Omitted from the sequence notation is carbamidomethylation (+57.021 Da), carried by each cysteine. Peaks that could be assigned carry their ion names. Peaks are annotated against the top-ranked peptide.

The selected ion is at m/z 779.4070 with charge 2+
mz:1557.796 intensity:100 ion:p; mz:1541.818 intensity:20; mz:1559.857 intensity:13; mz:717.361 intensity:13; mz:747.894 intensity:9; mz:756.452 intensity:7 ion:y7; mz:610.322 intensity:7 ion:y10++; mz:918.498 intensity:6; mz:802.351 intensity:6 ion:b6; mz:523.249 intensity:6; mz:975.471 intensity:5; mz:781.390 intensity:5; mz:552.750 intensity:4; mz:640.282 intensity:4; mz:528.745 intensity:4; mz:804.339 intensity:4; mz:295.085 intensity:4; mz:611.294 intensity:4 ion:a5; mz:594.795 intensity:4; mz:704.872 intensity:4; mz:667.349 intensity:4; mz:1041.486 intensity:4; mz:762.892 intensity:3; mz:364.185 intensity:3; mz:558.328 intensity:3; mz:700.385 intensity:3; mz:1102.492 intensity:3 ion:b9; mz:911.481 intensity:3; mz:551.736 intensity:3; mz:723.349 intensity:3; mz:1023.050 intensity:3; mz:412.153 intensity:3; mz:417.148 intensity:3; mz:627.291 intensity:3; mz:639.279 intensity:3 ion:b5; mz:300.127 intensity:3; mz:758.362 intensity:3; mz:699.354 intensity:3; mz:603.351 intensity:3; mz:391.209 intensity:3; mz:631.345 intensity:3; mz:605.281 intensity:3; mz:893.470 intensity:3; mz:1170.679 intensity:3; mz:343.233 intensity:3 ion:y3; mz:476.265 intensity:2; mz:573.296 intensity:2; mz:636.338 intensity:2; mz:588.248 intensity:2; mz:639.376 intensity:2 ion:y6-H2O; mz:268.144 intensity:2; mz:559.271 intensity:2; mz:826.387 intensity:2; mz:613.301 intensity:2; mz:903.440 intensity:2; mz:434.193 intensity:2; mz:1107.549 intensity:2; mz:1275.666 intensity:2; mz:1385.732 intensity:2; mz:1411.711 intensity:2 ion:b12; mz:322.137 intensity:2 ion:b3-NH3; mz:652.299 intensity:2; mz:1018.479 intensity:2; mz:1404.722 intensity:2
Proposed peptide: [Gln->pyro-Glu]-QQVYHYVNSLPVK (probable)
Modifications: cyclisation to pyroglutamate on the N-terminus
Formula: C73H108N18O20
Monoisotopic mass: 1556.7987 Da
Backbone bonds with an ion: 6 of 12
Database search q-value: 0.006
Observed mass: 1556.799 Da

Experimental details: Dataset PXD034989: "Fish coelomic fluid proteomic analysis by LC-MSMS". For digestion, trypsin was used. Spectra were acquired on timsTOF Pro.